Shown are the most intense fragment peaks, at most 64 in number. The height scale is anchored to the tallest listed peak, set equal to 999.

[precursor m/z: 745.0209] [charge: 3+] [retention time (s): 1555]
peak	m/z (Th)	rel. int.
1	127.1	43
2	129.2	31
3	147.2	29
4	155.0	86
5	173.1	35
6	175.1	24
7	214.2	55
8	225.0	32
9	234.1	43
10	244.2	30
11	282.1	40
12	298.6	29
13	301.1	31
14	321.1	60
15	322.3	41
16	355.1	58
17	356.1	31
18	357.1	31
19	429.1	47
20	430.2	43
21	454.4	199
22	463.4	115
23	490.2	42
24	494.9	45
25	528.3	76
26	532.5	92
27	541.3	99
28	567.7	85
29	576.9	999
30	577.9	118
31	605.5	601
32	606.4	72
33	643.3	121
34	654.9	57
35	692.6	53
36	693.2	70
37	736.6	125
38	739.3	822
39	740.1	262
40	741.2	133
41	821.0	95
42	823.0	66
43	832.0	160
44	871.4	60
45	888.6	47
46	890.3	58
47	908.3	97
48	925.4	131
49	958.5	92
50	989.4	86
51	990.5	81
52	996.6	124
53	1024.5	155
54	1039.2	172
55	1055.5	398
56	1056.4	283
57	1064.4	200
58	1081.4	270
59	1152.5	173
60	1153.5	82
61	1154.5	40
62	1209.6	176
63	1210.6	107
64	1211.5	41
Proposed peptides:
* QLSHDQESVGPPSLDGQHSSK - very strong
PTMs: none
Calculated mass: 2232.0407 Da
Intensity explained: 68%
Stretches of unproven order: Q1-L2, S3-Q6, E7-S8, L14-D15, G16-Q17
What each peak is:
147.2  y1
214.2  a2
234.1  y2
301.1  a3
321.1  y3
355.1  b6^2
463.4  b8^2
528.3  y10^2
541.3  b10^2
576.9  y11^2
605.5  y12^2
643.3  y6
654.9  y13^2
739.3  precursor-H2O^3
871.4  y8
888.6  b17^2
908.3  b8-NH3
925.4  b8
958.5  y9
996.6  y19^2
1024.5  b9
1055.5  y10
1056.4  y10 M+1
1064.4  b10-NH3
1081.4  b10
1152.5  y11
1153.5  y11 M+1
1209.6  y12
1210.6  y12 M+1

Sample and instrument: Origin (species): Mus musculus. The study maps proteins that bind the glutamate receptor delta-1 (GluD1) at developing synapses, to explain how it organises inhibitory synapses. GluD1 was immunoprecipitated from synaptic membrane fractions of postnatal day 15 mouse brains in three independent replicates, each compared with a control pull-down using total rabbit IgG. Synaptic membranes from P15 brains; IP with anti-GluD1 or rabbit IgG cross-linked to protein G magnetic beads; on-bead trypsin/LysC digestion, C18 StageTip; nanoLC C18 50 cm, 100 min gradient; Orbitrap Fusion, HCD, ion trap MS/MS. The sample: strain: Swiss; material: brain synaptic membrane fraction; time: postnatal day 15; extract: immunoprecipitation, on-bead tryptic digest. Proteins were digested with trypsin. Instrument and fragmentation method: Orbitrap Fusion Lumos, HCD. MS2 resolution: low (0.5 m/z tolerance).